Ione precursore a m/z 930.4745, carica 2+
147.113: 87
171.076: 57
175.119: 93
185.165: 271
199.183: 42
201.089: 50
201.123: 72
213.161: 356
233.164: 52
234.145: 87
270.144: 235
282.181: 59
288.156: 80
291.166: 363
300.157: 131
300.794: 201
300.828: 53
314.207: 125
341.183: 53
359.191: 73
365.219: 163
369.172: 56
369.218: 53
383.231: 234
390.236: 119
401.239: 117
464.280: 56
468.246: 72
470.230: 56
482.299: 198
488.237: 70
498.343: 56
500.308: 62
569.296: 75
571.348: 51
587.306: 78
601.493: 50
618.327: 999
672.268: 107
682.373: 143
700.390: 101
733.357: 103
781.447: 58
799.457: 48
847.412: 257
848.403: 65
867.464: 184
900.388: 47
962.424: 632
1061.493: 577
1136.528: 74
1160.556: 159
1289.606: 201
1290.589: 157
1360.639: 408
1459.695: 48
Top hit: LVTSVAEVVN(deam)NDPMVGSK
Match confidence: good
Runners-up: LVTSVAEVVNN(deam)DPMVGSK - speculative
Mods: deamidation on N10
Molecular formula: C79H134N20O29S
Calculated monoisotopic mass: 1858.9346 Da
Precursor mass error: -0.1 ppm
Cleavages seen: 14 of 17
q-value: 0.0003
Source protein: Glycogen phosphorylase, liver form (Pygl, P09811)
Location: 623-640
Species: Rattus norvegicus
Neutral mass: 1858.934 Da
Order not shown by the fragments: L1-V2, N10-N11, P13-M14
Peak labels (first sequence): 147.113 (y1); 185.165 (a2); 201.089 (internal-AE); 201.123 (internal-VT); 213.161 (b2); 234.145 (y2); 270.144 (internal-VTS-H2O); 288.156 (internal-VTS); 291.166 (y3); 300.157 (internal-VAE); 314.207 (b3); 359.191 (internal-TSVA); 383.231 (b4-H2O); 390.236 (y4); 401.239 (b4); 482.299 (b5-H2O); 500.308 (b5); 571.348 (b6); 618.327 (y6); 682.373 (b7-H2O); 700.390 (b7); 733.357 (y7); 781.447 (b8-H2O); 799.457 (b8); 962.424 (y9); 1061.493 (y10); 1160.556 (y11); 1289.606 (y12); 1360.639 (y13); 1459.695 (y14)

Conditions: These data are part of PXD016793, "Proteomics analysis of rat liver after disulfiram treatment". The sample was taken from Rattus norvegicus. Recorded for this sample: strain: Sprague-Dawley; material: liver; treatment: none (standard diet alone); dose: 0 mg/kg body weight; medium: standard diet; time: 12 weeks. Protease: trypsin. Tandem mass spectra were obtained on Q Exactive by means of HCD fragmentation.